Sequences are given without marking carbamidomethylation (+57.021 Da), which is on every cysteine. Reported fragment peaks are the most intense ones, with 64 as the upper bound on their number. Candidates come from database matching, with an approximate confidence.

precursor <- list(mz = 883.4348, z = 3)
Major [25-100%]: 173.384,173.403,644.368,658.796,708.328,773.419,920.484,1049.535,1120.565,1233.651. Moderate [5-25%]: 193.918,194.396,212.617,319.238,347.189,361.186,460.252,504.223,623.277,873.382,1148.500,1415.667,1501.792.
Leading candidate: M[+15.9949]ADVASADSVANPAVLAEFEALVEGR, good, 90%
Mass error: +1.0 ppm | Share of listed intensity explained: 47% | Backbone bonds with an ion: 9 of 25 | Source protein: Acetyl-coenzyme A synthetase (acsA3, A0A0D8FSF9) | Location: 621-646 | Protein's organism: Ferrimicrobium acidiphilum | Measured neutral mass: 2647.283 Da
Annotated peaks: 361.186 is y3, 460.252 is y4, 644.368 is y6, 773.419 is y7, 920.484 is y8, 1049.535 is y9, 1120.565 is y10, 1148.500 is b12, 1233.651 is y11, 1415.667 is b15

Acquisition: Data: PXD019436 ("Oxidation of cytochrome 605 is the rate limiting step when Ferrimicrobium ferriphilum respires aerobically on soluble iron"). The sample was obtained from Ferrimicrobium acidiphilum DSM 19497. Recorded for this sample: run type: fraction series; strain: DSM 19497; material: cells; fraction: basic reverse phase fraction 11. The protein sample was treated with trypsin for digestion. Run on Orbitrap Fusion, fragmented with HCD.